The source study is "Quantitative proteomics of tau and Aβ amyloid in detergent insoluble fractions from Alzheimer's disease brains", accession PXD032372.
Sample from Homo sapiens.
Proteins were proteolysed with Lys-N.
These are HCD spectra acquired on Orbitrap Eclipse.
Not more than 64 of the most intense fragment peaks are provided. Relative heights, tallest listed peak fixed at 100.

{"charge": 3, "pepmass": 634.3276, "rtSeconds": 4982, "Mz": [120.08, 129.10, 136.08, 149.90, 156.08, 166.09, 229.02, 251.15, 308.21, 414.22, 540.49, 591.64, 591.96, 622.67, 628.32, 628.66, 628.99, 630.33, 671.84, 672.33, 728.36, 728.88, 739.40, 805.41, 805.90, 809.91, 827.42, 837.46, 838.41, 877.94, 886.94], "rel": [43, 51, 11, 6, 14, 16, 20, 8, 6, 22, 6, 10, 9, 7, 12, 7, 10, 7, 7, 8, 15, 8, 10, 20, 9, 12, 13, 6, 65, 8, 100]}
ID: KPGYLEATVDWFRRY
P(correct): 0.90
Chemical formula: C90H129N23O23
Calculated mass: 1899.9632 Da
Share of listed intensity explained: 59%
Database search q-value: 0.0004
Source protein: Inorganic pyrophosphatase (PPA1, Q15181)
Species: Homo sapiens
Identified fragments: 886.94 is y14^2, 838.41 is y13^2, 120.08 is imm F, 414.22 is y5^2, 728.36 is y11^2, 827.42 is y5, 628.32 is parent-H2O^3, 809.91 is y12^2, 136.08 is imm Y, 877.94 is y14-H2O^2, 672.33 is y10^2+i, 671.84 is y10^2, 628.66 is parent-NH3^3